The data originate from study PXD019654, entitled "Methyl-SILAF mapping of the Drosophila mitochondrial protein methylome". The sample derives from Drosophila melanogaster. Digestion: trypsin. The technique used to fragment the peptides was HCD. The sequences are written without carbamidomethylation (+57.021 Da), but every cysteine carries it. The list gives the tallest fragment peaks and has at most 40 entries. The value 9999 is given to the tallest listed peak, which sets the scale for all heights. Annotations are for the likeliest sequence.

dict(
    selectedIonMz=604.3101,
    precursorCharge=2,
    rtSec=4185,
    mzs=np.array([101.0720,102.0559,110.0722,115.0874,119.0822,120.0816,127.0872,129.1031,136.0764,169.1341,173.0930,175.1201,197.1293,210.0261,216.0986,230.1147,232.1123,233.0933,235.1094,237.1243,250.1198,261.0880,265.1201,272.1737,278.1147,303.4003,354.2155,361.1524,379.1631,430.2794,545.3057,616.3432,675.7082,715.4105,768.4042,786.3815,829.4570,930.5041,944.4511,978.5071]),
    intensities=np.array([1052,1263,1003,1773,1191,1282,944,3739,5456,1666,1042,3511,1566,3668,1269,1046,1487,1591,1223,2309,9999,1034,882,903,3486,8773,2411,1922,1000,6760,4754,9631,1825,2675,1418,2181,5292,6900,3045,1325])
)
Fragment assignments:
175.1201 → y1 +R
430.2794 → y4 +ALA
545.3057 → y5 +N[Deamidated]
616.3432 → y6 +A
715.4105 → y7 +V
829.4570 → y8 +N
930.5041 → y9 +T
278.1147 → b2 +NY
379.1631 → b3 +T
261.0880 → b2-NH3
361.1524 → b3-H2O
944.4511 → b9-H2O
250.1198 → a2
216.0986 → internal-TN
237.1243 → internal-YT-CO
265.1201 → internal-YT
136.0764 → imm. Y
Top hit: NYTNVAN[Deamidated]ALAR [98%]
Formula: C51H82N16O18
Precursor mass error: +5.3 ppm
Explained intensity: 61%
Cleavages seen: 7 of 10
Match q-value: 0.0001
Source protein: Mitochondrial 2-oxoglutarate/malate carrier protein (Dmel\CG1907, Q9VAJ9)
Location: 156-166
Protein's organism: Drosophila melanogaster
Residues the ladder does not order: N1-Y2, A8-A10